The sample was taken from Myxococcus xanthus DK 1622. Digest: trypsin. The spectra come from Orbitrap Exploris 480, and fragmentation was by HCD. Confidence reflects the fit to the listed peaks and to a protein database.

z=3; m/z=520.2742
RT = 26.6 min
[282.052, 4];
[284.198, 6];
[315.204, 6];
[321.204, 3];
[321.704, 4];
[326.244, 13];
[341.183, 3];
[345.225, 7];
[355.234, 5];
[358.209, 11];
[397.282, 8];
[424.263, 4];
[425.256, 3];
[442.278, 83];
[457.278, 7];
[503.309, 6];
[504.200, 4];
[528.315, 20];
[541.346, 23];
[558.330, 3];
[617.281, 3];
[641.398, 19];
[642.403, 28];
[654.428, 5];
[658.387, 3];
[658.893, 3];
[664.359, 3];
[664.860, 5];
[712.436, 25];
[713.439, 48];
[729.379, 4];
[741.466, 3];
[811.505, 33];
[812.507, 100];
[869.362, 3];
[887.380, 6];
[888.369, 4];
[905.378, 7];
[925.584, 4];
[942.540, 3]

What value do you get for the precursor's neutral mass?
Neutral mass: 1557.801 Da; formula: (m/z − 1.00728) × 3.

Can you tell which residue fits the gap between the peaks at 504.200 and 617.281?
Gap: 113.081 | Match: leucine or isoleucine (L/I) | Residue mass: 113.084

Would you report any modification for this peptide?
The answer is no.

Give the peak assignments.
y4 at 442.28 | y5 at 541.35 | y10 2+ at 528.32 | b9 at 905.38 | y3 at 345.23 | b9-H2O at 887.38 | y6 at 654.43 | b9-NH3 at 888.37 | b5 at 504.20 | y7 at 741.47 | y4-NH3 at 425.26 | b6 at 617.28 | y9 at 942.54

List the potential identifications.
ADTSEISNSLVPLGR
Conf.: very strong, 99%
Likely interfering peptide: LIVAIAVNPK [z=2] - b3 at 326.24 | y3 at 358.21 | b4 at 397.28 | y4 at 457.28 | y6 at 641.40 | y7 at 712.44 | y8 at 811.51